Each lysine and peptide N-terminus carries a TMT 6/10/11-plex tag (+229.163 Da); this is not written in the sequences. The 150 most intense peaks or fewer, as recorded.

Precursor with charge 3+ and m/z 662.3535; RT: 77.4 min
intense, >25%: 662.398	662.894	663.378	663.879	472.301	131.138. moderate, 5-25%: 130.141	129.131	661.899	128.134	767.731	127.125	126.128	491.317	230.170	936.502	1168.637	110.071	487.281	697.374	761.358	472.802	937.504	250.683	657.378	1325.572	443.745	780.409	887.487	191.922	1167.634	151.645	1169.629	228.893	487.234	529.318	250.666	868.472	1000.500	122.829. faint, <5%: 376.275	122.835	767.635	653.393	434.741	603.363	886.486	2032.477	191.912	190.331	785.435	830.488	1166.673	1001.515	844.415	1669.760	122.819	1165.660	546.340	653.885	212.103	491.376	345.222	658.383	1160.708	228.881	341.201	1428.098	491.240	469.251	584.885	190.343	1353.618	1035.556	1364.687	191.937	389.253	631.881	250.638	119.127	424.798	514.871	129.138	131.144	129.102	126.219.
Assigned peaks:
- 110.071: immonium H
- 126.128: reporter
- 127.125: reporter
- 128.134: reporter
- 129.131: reporter
- 129.138: reporter
- 130.141: reporter
- 131.138: reporter
- 131.144: reporter
- 230.170: intact tag
- 345.222: y3
- 472.301: b2
- 529.318: b3
- 657.378: b4
- 658.383: b4 M+1
- 697.374: y7
- 780.409: y8-CH4SO
- 785.435: b5
- 844.415: y8
- 868.472: b6-H2O
- 886.486: b6
- 936.502: y10-CH4SO
- 937.504: y10-CH4SO M+1
- 1000.500: y10
Putative peptide: ELGQQTVGVM[Oxidation]GTGHIGR - very high
Elemental formula: C80[13C]4H142N25[15N]O27S | Monoisotopic mass: 1984.0363 Da | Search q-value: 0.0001 | Residues whose order the peaks leave open: E1-L2, G8-V9, G11-H14, I15-R17

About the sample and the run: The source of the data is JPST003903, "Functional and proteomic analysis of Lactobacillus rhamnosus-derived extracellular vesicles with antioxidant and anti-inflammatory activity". The sample material stems from Lacticaseibacillus rhamnosus. Conditions of this sample: strain: BS-Pro-8 (KCTC 15876BP); material: bacterial vesicles (extracellular vesicles and cell-derived vesicles, pooled); method: TMT 6-plex, nano-LC C18, Orbitrap Exploris 480; tmt channels: extracellular vesicles and cell-derived vesicles. The peptides result from digestion with trypsin. Acquired with HCD fragmentation.